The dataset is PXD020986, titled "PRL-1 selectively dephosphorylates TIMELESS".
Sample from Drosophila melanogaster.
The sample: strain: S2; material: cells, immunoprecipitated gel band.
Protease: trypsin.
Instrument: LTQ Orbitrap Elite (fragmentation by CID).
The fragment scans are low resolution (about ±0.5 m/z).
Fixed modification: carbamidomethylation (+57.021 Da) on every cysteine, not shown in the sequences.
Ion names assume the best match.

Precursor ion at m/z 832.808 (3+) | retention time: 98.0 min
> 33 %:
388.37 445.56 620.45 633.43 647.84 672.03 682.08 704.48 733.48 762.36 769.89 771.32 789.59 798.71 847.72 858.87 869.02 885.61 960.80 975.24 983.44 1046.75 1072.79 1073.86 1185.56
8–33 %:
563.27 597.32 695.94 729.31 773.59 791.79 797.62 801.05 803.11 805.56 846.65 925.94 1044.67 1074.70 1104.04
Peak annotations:
620.45  y6
733.48  y7
846.65  y8
1072.79  y10
1046.75  y19++
769.89  y14++ or b13++
Sequence: QYLQDLVVTNHILLLILDSSAK
Confidence: 0.90
Molecular formula: C114H190N28O34; Calculated monoisotopic mass: 2495.3999 Da; Intensity explained: 18%; Cleavages seen: 5 of 21; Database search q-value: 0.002; From protein: Protein timeless (tim, P49021); Precursor neutral mass: 2495.402 Da